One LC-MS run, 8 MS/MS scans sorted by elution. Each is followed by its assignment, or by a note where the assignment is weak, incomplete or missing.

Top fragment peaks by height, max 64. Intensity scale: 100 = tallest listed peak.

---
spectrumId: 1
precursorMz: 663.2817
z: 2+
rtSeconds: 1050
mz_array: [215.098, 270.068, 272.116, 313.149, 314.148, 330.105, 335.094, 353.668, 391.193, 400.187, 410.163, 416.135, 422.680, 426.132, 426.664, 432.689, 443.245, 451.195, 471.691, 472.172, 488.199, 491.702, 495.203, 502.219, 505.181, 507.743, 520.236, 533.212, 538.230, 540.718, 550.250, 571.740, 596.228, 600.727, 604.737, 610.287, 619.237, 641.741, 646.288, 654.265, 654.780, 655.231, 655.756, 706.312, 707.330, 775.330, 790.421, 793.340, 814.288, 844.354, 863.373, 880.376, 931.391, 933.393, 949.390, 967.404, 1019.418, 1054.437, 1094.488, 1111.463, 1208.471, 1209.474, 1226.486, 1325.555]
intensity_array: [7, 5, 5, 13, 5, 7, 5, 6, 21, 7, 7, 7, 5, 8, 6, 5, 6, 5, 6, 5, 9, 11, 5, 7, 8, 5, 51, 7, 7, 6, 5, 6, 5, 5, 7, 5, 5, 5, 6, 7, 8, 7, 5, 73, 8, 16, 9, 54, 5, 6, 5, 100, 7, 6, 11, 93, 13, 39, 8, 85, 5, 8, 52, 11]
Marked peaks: y(3) 391.19; y(4) 520.24; y(5) 706.31; y(6) 793.34; y(7) 880.38; y(8) 967.40; y(9) 1054.44; y(10) 1111.46; y(11) 1226.49; b(6) 533.21; y(4)-H2O 502.22; y(6)-H2O 775.33; y(8)-H2O 949.39; y(11)-H2O 1208.47; y(11)-NH3 1209.47; y(11)-H2O^2+ 604.74; precursor-NH3^2+ 654.78; precursor 1325.56
Proposed sequence: VDGSSSSWEESR (prob. 99%)
Elemental formula: C53H80N16O24 | Observed mass: 1324.549 Da

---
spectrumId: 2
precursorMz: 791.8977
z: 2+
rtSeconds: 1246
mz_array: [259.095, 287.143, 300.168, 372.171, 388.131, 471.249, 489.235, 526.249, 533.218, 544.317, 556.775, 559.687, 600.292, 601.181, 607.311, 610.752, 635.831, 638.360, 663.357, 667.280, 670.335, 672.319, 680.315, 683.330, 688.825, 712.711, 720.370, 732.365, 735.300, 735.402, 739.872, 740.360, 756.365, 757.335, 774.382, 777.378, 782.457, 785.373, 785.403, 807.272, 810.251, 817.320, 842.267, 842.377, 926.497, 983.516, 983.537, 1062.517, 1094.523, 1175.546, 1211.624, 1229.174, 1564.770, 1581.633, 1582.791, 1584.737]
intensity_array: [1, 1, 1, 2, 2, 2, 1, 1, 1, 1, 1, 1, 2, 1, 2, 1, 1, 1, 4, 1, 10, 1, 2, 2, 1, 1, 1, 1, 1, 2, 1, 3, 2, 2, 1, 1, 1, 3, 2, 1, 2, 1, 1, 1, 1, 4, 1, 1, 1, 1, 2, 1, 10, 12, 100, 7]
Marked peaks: y(5) 670.34; y(7) 926.50; y(8) 983.52; y(9)^2+ 556.78; y(10) 1211.62; b(2) 259.10; b(3) 372.17; b(4) 471.25; b(5) 600.29; b(7) 785.37; precursor 1582.79
Proposed sequence: EEIVEGQKPNFHR (prob. 90%)
Elemental formula: C69H107N21O22 | Protein: Chromosome 4 open reading frame 33 (c4h4orf33, A0A8C9Y4V0) | Protein positions: 155-167 | Observed mass: 1581.781 Da

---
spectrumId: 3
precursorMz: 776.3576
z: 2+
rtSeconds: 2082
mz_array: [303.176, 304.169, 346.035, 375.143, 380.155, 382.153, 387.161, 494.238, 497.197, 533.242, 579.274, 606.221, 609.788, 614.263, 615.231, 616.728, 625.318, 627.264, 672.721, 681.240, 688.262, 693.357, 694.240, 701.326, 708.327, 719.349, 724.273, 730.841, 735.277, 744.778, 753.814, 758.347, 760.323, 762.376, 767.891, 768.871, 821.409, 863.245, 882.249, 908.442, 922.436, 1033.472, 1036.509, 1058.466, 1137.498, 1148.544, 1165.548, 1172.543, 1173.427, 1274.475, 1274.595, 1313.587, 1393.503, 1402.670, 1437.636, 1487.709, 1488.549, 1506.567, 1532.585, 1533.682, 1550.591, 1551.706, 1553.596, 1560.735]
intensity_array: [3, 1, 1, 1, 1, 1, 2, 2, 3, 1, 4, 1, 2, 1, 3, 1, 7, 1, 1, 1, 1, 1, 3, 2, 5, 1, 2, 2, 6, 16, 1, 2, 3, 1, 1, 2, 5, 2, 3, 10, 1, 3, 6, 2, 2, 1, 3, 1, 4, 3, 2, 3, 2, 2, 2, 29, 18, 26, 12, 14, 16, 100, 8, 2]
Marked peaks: y(2) 303.18; y(5) 708.33; y(6) 821.41; y(7) 908.44; y(8) 1036.51; y(9) 1165.55; b(11)-CH4SO 1313.59; precursor 1551.71
Proposed sequence: [Gln->pyro-Glu]-QKM[Oxidation]EQSLEEFQR (prob. 90%)
Elemental formula: C65H102N18O24S | Protein: Apolipoprotein A-IV (LOC116047179, A0A8C9X325) | Protein positions: 184-195 | Observed mass: 1550.701 Da

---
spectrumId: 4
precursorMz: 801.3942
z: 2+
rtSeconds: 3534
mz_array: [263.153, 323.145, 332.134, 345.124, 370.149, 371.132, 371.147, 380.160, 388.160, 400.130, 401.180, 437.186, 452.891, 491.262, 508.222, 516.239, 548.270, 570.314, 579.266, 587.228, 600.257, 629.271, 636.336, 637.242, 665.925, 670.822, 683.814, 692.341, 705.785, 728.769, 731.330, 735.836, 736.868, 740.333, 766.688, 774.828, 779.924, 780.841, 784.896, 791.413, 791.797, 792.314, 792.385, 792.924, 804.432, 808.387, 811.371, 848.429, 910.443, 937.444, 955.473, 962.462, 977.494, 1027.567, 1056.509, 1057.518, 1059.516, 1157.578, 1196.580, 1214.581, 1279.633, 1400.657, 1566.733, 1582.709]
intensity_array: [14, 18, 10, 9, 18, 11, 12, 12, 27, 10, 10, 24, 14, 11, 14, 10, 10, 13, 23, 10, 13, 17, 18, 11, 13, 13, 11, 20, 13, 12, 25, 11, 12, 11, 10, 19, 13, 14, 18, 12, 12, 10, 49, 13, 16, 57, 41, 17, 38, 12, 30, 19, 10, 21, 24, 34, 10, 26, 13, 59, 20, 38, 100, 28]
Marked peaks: y(6) 811.37; y(7) 910.44; y(12) 1279.63; b(4) 323.15; b(5) 380.16; b(6) 437.19; b(7) 508.22; b(8) 579.27; b(9) 692.34; b(10) 791.41; b(14)^2+ 670.82; precursor-H2O^2+ 792.39
Proposed sequence: GHGAGGAAIVTFWDSR (prob. 99%)
Elemental formula: C71H104N22O21 | Protein: Alpha-amylase (amy2a, A0A8C9YQW6) | Protein positions: 336-351 | Observed mass: 1600.774 Da
Another precursor seems to contribute: NSWGTTFGDQGYIR (2+, m/z 801.37): b(3) 388.16; y(7) 808.39; y(9) 1056.51; y(11) 1214.58; y(12) 1400.66

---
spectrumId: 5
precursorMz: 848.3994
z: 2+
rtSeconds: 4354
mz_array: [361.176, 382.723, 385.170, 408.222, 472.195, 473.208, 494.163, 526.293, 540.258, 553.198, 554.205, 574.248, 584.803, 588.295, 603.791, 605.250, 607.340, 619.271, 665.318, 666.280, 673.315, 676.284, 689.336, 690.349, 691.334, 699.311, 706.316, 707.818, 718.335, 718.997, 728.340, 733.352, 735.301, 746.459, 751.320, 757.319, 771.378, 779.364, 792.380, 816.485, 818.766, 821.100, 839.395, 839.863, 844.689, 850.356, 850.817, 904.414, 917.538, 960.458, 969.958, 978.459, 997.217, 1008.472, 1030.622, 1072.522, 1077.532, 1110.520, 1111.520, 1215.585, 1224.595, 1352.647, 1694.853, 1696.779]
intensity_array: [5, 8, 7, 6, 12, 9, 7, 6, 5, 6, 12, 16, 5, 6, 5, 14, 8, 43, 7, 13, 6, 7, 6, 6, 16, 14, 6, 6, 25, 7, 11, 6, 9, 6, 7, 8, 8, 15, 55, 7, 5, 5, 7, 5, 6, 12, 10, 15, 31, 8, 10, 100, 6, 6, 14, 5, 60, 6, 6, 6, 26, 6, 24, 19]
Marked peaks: y(6) 691.33; y(7) 792.38; y(8) 978.46; y(9) 1077.53; y(10) 1224.60; y(11) 1352.65; b(4) 472.20; b(5) 619.27; b(6) 718.34; b(7) 904.41; y(6)-H2O 673.32; y(8)-H2O 960.46; y(10)-H2O^2+ 603.79; precursor-H2O^2+ 839.40
Proposed sequence: DIDQFVWTNTDSVR (prob. 90%)
Elemental formula: C74H110N20O26 | Observed mass: 1694.784 Da

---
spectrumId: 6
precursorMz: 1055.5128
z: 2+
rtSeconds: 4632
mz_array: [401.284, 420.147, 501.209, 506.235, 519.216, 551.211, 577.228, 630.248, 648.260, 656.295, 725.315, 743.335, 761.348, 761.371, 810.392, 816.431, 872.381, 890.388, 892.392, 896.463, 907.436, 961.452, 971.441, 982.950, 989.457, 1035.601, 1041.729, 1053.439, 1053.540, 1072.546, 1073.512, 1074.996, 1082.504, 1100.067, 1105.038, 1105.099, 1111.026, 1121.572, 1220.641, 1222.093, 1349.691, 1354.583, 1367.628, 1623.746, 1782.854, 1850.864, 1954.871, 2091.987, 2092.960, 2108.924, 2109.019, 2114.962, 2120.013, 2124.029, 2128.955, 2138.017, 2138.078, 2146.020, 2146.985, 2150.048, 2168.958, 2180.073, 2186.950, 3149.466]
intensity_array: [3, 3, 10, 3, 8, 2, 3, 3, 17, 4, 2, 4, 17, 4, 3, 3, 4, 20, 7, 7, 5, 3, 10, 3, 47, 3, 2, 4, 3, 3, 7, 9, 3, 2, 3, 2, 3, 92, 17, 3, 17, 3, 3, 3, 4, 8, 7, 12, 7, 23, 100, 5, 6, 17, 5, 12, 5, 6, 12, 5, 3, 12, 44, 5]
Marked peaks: y(3) 401.28; y(7) 896.46; y(9) 1121.57; y(10) 1220.64; y(11) 1349.69; b(5) 519.22; b(6) 648.26; b(7) 761.35; b(8) 890.39; b(9) 989.46; b(5)-H2O 501.21; b(6)-H2O 630.25; b(7)-H2O 743.34; b(8)-H2O 872.38; b(9)-H2O 971.44
Proposed sequence: ASC[Carbamidomethyl]TVEIEVPQTC[Carbamidomethyl]SFIIR (prob. 90%)
Elemental formula: C90H148N24O30S2 | Protein: Apolipoprotein B (apobb.1, A0A8C9X489) | Protein positions: 59-76 | Observed mass: 2109.011 Da

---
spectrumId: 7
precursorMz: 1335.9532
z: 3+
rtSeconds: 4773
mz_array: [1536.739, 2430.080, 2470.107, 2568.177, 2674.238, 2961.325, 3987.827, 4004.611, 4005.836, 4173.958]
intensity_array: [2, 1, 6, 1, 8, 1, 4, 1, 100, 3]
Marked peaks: y(24) 2470.11; b(13) 1536.74; b(21) 2430.08; precursor 4005.84
Proposed sequence: VM[Oxidation]SVC[Carbamidomethyl]LPDKDYIVPSGTEC[Carbamidomethyl]YVTGWGETQGTGGEGVLK (prob. 60%)
Observed mass: 4004.838 Da

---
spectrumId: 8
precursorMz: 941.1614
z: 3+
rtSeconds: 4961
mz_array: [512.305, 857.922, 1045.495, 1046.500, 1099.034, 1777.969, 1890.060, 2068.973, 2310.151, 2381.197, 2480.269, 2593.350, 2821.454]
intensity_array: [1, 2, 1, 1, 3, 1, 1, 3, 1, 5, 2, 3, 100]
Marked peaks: y(9) 1045.50; y(15)^2+ 857.92; y(19) 2068.97; y(20)^2+ 1099.03; y(21) 2310.15; y(22) 2381.20; y(23) 2480.27; y(24) 2593.35; b(5) 512.31; b(18) 1890.06; precursor 2821.45
Proposed sequence: VELVAIKPAGEPDKTDILFMSFDASK (prob. 90%)
Elemental formula: C128H205N29O40S | Protein: Uncharacterized LOC116054692 (LOC116054692, A0A8C9Y2M6) | Protein positions: 584-609 | Observed mass: 2820.462 Da

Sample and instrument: Proteins were cut into peptides with trypsin. Note that the instrument was timsTOF Pro.